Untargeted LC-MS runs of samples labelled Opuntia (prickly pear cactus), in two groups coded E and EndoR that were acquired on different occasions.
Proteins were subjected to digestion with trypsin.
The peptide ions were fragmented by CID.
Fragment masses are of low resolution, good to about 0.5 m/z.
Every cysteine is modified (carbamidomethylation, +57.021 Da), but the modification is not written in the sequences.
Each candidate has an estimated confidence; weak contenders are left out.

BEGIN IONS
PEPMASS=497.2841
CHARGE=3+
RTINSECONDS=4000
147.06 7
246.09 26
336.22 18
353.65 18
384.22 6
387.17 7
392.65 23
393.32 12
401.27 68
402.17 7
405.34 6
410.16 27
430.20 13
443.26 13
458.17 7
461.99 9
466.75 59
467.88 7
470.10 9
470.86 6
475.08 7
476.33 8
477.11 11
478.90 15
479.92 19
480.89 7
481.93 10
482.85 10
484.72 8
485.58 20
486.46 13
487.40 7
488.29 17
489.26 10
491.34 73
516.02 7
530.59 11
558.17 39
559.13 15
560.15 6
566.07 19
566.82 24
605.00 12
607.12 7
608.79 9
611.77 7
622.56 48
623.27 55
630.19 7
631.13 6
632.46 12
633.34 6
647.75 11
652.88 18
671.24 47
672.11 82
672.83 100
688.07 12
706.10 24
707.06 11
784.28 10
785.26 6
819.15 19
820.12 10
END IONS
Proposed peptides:
  RGEDFTLLQALVK - firm, 99%
Error: +0.3 ppm
Matched intensity: 59%
Bond coverage: 8 of 12
Precursor neutral mass: 1488.830 Da
Order not shown by the fragments: R1-F5
Assigned peaks: 147.06 -> y1; 246.09 -> y2; 336.22 -> y6++; 353.65 -> b6++; 392.65 -> y7++; 401.27 -> b7-H2O++; 410.16 -> b7++; 430.20 -> y4; 443.26 -> y8++; 466.75 -> b8++; 491.34 -> parent-H2O+++; 530.59 -> b9++; 558.17 -> y5; 559.13 -> y5 iso1; 566.07 -> b10++; 605.00 -> b5; 623.27 -> b11++; 671.24 -> y6; 672.83 -> b12++; 706.10 -> b6; 707.06 -> b6 iso1; 784.28 -> y7; 785.26 -> y7 iso1; 819.15 -> b7; 820.12 -> b7 iso1